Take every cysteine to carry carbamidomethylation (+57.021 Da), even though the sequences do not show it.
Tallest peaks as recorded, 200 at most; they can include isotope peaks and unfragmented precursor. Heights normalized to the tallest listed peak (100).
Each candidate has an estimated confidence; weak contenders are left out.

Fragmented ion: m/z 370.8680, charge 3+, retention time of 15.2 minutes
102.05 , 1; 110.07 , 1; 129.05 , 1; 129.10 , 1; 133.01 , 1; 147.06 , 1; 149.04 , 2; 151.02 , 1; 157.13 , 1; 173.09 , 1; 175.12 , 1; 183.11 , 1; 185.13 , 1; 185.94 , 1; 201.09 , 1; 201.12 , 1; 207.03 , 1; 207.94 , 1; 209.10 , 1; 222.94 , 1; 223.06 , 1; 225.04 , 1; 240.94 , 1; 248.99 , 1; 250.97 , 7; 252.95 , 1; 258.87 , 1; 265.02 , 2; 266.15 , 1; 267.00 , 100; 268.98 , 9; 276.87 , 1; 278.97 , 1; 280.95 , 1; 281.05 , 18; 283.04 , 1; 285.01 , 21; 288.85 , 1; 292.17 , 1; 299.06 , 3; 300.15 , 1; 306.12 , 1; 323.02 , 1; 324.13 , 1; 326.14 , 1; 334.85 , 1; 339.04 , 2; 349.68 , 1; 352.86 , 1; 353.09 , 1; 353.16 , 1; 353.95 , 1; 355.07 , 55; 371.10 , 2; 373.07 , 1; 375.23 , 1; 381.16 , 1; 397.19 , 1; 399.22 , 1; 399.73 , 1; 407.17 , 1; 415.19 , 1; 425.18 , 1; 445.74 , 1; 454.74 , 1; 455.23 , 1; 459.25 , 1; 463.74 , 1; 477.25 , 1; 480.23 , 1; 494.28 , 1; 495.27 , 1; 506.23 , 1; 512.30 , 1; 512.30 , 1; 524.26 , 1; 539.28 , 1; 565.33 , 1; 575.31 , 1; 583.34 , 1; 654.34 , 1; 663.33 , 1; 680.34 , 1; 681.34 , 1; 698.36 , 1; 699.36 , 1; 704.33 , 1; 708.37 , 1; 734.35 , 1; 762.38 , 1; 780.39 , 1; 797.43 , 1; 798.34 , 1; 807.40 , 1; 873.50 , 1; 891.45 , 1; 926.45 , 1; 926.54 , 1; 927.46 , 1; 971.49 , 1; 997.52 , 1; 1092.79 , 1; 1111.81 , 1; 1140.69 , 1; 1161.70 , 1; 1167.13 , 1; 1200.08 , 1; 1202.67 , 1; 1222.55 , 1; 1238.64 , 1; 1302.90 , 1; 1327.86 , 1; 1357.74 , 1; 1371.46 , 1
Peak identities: 175.12: y1, 375.23: y3, 512.30: y4, 583.34: y5, 292.17: y5 2+, 698.36: y6, 349.68: y6 2+, 797.43: y7, 399.22: y7 2+, 463.74: y8 2+, 997.52: y9, 185.13: b2, 494.28: y4-H2O, 495.27: y4-NH3, 565.33: y5-H2O, 680.34: y6-H2O, 681.34: y6-NH3, 780.39: y7-NH3, 455.23: y8-NH3 2+, 157.13: a2, 102.05: immonium E, 110.07: immonium H, 699.36: y6 iso1
Possible sequences:
- IAEVDAHTVR	weak
Precursor neutral mass: 1109.582 Da

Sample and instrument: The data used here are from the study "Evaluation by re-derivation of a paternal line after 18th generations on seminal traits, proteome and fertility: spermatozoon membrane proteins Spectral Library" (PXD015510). Species: Oryctolagus cuniculus cuniculus. Sample conditions: strain: paternal line R; material: spermatozoa. The proteins underwent trypsin digestion. Mass spectrometer used: TripleTOF 5600.